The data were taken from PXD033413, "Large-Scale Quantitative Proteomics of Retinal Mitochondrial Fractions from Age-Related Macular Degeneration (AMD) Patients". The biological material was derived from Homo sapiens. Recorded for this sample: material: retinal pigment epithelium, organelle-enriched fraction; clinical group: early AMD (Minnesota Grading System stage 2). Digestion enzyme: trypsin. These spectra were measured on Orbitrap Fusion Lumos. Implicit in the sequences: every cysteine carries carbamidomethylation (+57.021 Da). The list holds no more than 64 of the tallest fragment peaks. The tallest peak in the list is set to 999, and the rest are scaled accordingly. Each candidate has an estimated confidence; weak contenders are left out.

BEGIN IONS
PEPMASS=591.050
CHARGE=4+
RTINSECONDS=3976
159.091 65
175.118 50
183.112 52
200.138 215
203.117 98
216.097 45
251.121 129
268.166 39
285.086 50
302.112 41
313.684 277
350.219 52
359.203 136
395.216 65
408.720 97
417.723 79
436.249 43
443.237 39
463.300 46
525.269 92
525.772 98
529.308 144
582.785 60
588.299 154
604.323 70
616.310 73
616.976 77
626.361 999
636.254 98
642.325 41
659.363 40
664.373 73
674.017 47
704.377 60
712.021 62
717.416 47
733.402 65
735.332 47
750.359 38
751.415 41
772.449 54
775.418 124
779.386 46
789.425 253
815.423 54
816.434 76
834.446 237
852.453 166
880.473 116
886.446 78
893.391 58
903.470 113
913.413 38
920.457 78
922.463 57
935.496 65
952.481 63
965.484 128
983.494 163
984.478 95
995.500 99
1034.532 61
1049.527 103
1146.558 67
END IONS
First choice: NLDAVHDITVAYPHNIPQSEK 90%
Theoretical neutral mass: 2360.1761 Da | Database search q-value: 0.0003 | Taxon: Homo sapiens | Measured neutral mass: 2360.171 Da
Annotated peaks:
588.299,y5
815.423,y7
952.481,y8
1049.527,y9
525.269,y9++
642.325,y11++
616.976,y16+++
712.021,y19+++
965.484,y17-H2O++
200.138,a2
525.772,y9++ iso1
Further peaks fit a co-eluting peptide: HIVLSGGSTMYPGLPSR (3+, m/z 591.31): y1 175.118, b3 350.219, y3 359.203, b4 463.300, y5 529.308, y6 626.361, b7 664.373, y7 789.425, b9 852.453, y8 920.457, b10 983.494, b11 1146.558